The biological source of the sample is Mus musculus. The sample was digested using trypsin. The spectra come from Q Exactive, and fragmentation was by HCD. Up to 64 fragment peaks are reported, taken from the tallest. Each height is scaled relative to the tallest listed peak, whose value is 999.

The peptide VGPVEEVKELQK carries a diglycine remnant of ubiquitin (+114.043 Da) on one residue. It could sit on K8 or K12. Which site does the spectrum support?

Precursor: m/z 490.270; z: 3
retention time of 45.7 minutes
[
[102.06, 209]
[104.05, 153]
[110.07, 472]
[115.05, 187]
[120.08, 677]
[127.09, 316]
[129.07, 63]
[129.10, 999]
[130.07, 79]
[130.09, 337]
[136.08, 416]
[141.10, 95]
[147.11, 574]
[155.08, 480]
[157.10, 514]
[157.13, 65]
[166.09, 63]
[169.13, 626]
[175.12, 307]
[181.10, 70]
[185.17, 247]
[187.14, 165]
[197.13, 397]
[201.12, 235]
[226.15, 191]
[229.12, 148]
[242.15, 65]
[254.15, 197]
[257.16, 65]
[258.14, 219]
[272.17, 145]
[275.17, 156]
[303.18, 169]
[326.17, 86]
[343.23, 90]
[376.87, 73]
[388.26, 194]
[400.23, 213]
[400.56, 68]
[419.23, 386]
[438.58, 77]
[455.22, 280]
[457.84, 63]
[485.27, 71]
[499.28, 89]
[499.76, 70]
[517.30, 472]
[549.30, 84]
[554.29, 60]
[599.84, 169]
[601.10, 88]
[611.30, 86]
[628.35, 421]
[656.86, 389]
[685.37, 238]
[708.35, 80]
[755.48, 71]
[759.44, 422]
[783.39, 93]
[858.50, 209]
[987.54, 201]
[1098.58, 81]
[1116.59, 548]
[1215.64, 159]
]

Position of the modification: K8. Written out: VGPVEEVK[GG]ELQK. y1 at 147.11, y3 at 388.26 and y4 at 517.30: consistent with K8, not with K12.

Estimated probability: 99%
Fragment matches: 102.06: E immonium | 127.09: GP-CO internal | 129.10: a2 | 130.09: y1-NH3 | 147.11: y1 | 155.08: GP internal | 157.10: b2 | 169.13: PV-CO internal | 197.13: PV internal | 201.12: VE-CO internal | 226.15: a3 | 229.12: VE internal | 242.15: LQ internal | 254.15: b3 | 257.16: y2-H2O | 258.14: y2-NH3 | 275.17: y2 | 326.17: PVE internal | 388.26: y3 | 455.22: PVEE internal | 485.27: y7-H2O^2 | 517.30: y4 | 611.30: b6 | 656.86: y10^2 | 685.37: y11^2 | 759.44: y5 | 858.50: y6 | 987.54: y7 | 1098.58: y8-H2O | 1116.59: y8